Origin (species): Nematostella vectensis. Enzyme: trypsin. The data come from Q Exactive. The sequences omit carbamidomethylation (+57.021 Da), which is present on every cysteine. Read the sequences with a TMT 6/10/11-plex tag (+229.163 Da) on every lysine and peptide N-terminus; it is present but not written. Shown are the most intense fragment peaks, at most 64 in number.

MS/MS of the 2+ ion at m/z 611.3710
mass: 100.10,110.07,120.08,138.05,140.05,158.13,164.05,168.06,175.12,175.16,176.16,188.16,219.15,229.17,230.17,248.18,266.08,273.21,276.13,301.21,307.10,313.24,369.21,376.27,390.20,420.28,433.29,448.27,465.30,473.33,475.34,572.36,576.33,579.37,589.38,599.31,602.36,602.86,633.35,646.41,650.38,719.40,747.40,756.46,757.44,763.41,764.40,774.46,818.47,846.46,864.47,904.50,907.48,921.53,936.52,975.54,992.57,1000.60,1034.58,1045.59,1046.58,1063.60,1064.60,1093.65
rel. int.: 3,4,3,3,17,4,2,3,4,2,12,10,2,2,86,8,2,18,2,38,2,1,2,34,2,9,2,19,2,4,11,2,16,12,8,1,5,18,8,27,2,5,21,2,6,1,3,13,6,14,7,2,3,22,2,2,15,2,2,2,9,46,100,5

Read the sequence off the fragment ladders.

Precursor at m/z 611.3710 and 2+, hence neutral mass 1220.727 Da.

Reading the y ions from the C-terminus, with water plus a proton (19.018) as the start:
y1 376.27: +357.25 = K(+229.16)
y2 475.34: +99.07 = V
y3 589.38: +114.04 = N
y4 646.41: +57.03 = G
y5 774.46: +128.05 = Q
y6 921.53: +147.07 = F
From the final y ion to the whole peptide (MH+): 300.20 = A with the terminal +229.16

b ions read from the N-terminal end; the starting point is a proton (1.007):
b1 301.21: +300.20 = A with the terminal +229.16
b2 448.27: +147.06 = F
b3 576.33: +128.06 = Q
b4 633.35: +57.02 = G
b5 747.40: +114.05 = N
b6 846.46: +99.06 = V
Beyond the last b ion, up to the whole peptide (MH+, less water): 357.26 = K(+229.16)

The match is AFQGNVK (calculated mass 1220.728 Da).

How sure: 0.99
Explained peaks:
y1: 376.27
y2: 475.34
y3: 589.38
y4: 646.41
y5: 774.46
y6: 921.53
b1: 301.21
b2: 448.27
b3: 576.33
b4: 633.35
b5: 747.40
b6: 846.46
y3-NH3: 572.36
y5-NH3: 757.44
y6-NH3: 904.50
a1: 273.21
a2: 420.28
a5: 719.40
a6: 818.47
parent-H2O 2+: 602.36
parent-NH3 2+: 602.86
internal FQ: 276.13
Imm-F: 120.08
whole tag: 230.17